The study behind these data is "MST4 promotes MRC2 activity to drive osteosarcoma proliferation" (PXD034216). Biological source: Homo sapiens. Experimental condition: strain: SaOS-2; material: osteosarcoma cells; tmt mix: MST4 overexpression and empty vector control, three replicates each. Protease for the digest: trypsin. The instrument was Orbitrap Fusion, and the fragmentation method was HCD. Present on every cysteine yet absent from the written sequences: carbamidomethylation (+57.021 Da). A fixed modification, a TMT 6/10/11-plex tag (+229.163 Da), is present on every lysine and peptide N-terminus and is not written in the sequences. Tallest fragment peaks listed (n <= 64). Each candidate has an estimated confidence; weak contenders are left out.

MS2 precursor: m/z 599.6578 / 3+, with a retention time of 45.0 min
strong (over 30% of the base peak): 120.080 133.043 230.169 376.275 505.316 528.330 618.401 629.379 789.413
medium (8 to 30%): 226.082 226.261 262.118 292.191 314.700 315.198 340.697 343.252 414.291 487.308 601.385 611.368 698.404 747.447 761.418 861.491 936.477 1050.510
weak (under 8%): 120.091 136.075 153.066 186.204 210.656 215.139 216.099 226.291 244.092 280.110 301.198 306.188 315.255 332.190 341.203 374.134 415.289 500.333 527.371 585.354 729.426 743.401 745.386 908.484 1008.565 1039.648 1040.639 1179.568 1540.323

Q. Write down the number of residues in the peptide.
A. Residues: 11.

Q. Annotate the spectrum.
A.
mz,ion
376.275,y1
505.316,y2
618.401,y3
747.447,y4
861.491,y5
1008.565,y6
343.252,b1
414.291,b2
528.330,b3
629.379,b4
789.413,b5
936.477,b6
1050.510,b7
1179.568,b8
487.308,y2-H2O
601.385,y3-NH3
729.426,y4-H2O
611.368,b4-H2O
315.255,a1
500.333,a3
761.418,a5
908.484,a6
216.099,int NT
226.082,int NE-H2O
244.092,int NE
262.118,int FN
120.080,imm. F
133.043,imm. C(cam)
230.169,whole tag

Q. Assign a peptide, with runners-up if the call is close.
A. LANTCFNEIEK
Estimated confidence: 99%